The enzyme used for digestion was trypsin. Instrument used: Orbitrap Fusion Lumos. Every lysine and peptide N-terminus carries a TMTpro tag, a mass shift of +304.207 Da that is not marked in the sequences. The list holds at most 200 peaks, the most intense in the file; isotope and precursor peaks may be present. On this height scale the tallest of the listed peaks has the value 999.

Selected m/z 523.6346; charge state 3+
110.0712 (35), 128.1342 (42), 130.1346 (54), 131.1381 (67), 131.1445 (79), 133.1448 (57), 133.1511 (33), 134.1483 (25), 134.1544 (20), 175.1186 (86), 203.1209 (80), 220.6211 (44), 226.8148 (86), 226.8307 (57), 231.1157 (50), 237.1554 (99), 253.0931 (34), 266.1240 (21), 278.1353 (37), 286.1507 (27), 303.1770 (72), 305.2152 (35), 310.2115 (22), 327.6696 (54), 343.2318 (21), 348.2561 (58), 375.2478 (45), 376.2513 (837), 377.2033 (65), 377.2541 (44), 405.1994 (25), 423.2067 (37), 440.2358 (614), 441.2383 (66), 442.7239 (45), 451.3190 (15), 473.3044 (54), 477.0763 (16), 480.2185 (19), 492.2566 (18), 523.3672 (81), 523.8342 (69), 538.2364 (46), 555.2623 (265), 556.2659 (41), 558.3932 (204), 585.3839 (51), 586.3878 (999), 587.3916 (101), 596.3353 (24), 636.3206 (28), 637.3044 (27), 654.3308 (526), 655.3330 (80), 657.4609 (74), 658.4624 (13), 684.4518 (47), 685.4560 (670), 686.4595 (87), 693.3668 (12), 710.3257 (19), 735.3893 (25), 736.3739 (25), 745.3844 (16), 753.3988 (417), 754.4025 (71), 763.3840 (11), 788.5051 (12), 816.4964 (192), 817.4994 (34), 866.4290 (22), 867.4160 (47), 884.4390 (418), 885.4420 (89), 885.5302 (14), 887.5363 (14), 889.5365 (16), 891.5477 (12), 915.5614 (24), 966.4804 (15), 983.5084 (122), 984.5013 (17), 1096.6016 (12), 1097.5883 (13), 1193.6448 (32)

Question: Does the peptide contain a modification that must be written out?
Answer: None to report.

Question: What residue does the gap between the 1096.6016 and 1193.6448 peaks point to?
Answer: It works out to 97.0432, which fits proline (P) (residue mass 97.0528).

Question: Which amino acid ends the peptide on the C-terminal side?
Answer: That is arginine (R).

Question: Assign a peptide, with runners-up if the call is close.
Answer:
#1 APLVMVVDHQR [almost certain]

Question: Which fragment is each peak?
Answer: 175.12 is y(1); 303.18 is y(2); 440.24 is y(3); 220.62 is y(3)(2+); 555.26 is y(4); 278.14 is y(4)(2+); 654.33 is y(5); 327.67 is y(5)(2+); 753.40 is y(6); 377.20 is y(6)(2+); 884.44 is y(7); 442.72 is y(7)(2+); 983.51 is y(8); 492.26 is y(8)(2+); 1096.60 is y(9); 1193.64 is y(10); 376.25 is b(1); 473.30 is b(2); 586.39 is b(3); 685.46 is b(4); 816.50 is b(5); 915.56 is b(6); 286.15 is y(2)-17; 423.21 is y(3)-17; 538.24 is y(4)-17; 636.32 is y(5)-18; 637.30 is y(5)-17; 735.39 is y(6)-18; 736.37 is y(6)-17; 866.43 is y(7)-18; 867.42 is y(7)-17; 966.48 is y(8)-17; 348.26 is a(1); 558.39 is a(3); 657.46 is a(4); 788.51 is a(5); 203.12 is int VM-28; 231.12 is int VM; 253.09 is int DH; 266.12 is int HQ; 310.21 is int PLV; 480.22 is int VDHQ; 110.07 is imm. H; 305.22 is intact tag; 128.13 is reporter; 130.13 is reporter; 131.14 is reporter; 131.14 is reporter; 133.14 is reporter; 133.15 is reporter; 134.15 is reporter; 134.15 is reporter; 377.25 is b(1) isotope; 441.24 is y(3) isotope; 556.27 is y(4) isotope; 587.39 is b(3) isotope; 655.33 is y(5) isotope; 658.46 is a(4) isotope; 686.46 is b(4) isotope; 754.40 is y(6) isotope; 817.50 is b(5) isotope; 885.44 is y(7) isotope

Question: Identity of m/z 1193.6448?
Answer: m/z 1193.6448, ion y(10), the last 10 residues (PLVMVVDHQR), charge 1+.